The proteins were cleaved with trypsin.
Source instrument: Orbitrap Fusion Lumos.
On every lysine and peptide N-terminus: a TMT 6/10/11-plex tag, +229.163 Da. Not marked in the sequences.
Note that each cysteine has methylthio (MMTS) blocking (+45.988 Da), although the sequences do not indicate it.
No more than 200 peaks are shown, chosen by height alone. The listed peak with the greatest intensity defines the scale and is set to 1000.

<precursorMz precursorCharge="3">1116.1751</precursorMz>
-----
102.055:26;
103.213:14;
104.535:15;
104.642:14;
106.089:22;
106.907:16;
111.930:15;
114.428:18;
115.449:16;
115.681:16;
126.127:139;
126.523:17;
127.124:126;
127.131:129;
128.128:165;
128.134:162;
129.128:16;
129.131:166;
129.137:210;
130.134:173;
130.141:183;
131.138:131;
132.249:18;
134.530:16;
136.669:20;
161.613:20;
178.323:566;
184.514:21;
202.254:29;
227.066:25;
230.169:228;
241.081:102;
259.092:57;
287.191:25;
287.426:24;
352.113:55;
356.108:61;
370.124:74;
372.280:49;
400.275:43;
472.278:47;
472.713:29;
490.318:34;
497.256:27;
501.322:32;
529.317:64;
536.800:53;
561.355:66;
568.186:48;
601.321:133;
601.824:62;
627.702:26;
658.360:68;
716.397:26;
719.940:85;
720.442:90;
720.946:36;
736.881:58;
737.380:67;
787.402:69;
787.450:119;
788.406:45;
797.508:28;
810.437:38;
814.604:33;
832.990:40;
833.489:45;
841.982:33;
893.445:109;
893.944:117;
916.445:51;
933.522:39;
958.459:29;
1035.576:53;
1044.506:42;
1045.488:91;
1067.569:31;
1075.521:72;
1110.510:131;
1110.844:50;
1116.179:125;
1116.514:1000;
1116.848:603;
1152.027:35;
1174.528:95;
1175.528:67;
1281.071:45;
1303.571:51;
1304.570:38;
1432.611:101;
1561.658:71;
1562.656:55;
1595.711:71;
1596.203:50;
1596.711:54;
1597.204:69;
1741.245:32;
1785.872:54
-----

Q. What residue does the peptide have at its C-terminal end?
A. Lysine (K)

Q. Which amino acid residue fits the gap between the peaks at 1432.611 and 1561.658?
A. The match is glutamate (E): gap 129.047, residue mass 129.043.

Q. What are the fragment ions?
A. y3 +GGK (490.318), y4 +A (561.355), y6 +PE (787.450), y7++ +R (472.278), y8++ +E (536.800), y9++ +E (601.321), y12++ +GVD (736.881), y15 +PSE (1785.872), y15++ (893.445), b1 +G (287.191), b2 +L (400.275), b3 +E (529.317), b4 +E (658.360), b5 +E (787.402), b6 +E (916.445), b7 +E (1045.488), b8 +E (1174.528), b9 +E (1303.571), b10 +E (1432.611), b11 +E (1561.658), a2 (372.280), a3 (501.322), p-NH3+++ (1110.510), p+++ (1116.179), imm(E) (102.055), cleaved tag (230.169), tag reporter (126.127), tag reporter (127.124), tag reporter (127.131), tag reporter (128.128), tag reporter (128.134), tag reporter (129.128), tag reporter (129.131), tag reporter (129.137), tag reporter (130.134), tag reporter (130.141), tag reporter (131.138), y9++ M+1 (601.824), y12++ M+1 (737.380), b5 M+1 (788.406), y15++ M+1 (893.944), p-NH3+++ M+1 (1110.844), b8 M+1 (1175.528), b9 M+1 (1304.570), b11 M+1 (1562.656)

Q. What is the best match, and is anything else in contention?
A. GLEEEEEEEEEPSEGVDEERPEAGGK
Estimated confidence: 90%